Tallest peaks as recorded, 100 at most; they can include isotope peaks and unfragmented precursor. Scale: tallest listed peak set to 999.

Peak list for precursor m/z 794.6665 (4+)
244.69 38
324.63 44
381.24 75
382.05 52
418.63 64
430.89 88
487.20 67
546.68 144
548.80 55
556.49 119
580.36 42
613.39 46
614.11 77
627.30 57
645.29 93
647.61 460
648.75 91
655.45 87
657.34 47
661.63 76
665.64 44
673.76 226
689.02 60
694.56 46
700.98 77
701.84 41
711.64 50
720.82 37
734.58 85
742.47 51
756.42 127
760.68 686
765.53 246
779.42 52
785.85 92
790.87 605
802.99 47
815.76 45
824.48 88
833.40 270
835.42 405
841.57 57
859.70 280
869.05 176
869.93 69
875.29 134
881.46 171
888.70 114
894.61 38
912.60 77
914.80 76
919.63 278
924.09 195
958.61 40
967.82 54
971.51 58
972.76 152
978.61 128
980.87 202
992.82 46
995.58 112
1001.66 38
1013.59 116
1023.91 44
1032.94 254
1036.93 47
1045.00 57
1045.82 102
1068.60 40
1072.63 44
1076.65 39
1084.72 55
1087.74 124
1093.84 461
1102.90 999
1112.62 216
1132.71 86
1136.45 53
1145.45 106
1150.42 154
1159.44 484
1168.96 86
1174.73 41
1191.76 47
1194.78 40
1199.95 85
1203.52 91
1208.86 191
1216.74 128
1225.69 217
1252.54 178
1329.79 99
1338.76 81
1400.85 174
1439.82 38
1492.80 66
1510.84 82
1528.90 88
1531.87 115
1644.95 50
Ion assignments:
y4: 546.68
y5 +T: 647.61
y6 +L: 760.68
y7 +V: 859.70
y8 +L: 972.76
y8 2+: 487.20
y9 +D: 1087.74
y10 +E: 1216.74
y11 +L: 1329.79
y11 2+: 665.64
y12 +A: 1400.85
y13 +Q: 1528.90
y15 2+ +AH: 869.05
y16 2+ +T: 919.63
y18 2+ +LL: 1032.94
y20 2+ +TV: 1132.71
y23 2+ +PAA: 1252.54
y23 3+: 835.42
y26 3+ +YEH: 978.61
b8: 912.60
b9 +T: 1013.59
b10 +V: 1112.62
b11 +L: 1225.69
b12 +L: 1338.76
b13 +T: 1439.82
b14 +A: 1510.84
b16 2+ +HQ: 888.70
b18 2+ +AL: 980.87
b20 2+ +ED: 1102.90
b21 2+ +L: 1159.44
b5-H2O: 655.45
b8-H2O: 894.61
b20-H2O 2+: 1093.84
b21-H2O 2+: 1150.42
a10: 1084.72
b15 2+ or b7-NH3: 824.48
b17 2+ or y25 3+: 924.09
b22 2+ or b11-NH3: 1208.86
y5 isotope: 648.75
Hits:
1. ENYEHPAATVLLTAHQALEDLVLTKNER 99%
Modifications: none
Elemental formula: C139H223N39O46
Monoisotopic mass: 3174.6309 Da
Mass error: +1.9 ppm
Share of listed intensity explained: 61%
Bonds covered: 19 of 27
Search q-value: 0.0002
Observed mass: 3174.637 Da
Order not shown by the fragments: E1-N2, Y3-H5, P6-A8, K25-R28

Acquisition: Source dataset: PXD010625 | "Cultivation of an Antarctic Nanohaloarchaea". The peptides come from proteins digested with trypsin. Acquired on Orbitrap Fusion Lumos. Expect fragment mass errors of up to 0.5 m/z.